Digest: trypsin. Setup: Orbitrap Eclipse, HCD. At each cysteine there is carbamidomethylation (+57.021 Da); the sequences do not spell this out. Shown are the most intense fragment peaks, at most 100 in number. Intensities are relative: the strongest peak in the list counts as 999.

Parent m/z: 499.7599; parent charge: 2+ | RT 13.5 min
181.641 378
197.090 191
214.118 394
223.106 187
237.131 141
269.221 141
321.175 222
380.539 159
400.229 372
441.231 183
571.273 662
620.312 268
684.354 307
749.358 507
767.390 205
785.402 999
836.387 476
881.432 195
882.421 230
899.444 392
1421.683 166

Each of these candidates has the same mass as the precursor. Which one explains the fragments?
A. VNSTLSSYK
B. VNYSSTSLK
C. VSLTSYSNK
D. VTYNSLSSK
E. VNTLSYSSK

Choice E, VNTLSYSSK. Matches among the b and y ions: 3 for A, 3 for B, 1 for C, 2 for D and 6 for E.

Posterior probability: 99%
Ions assigned: 785.402 (y7), 571.273 (y5), 214.118 (b2), 899.444 (y8), 684.354 (y6), 882.421 (y8-NH3), 321.175 (y3), 767.390 (y7-H2O), 881.432 (y8-H2O), 197.090 (b2-NH3)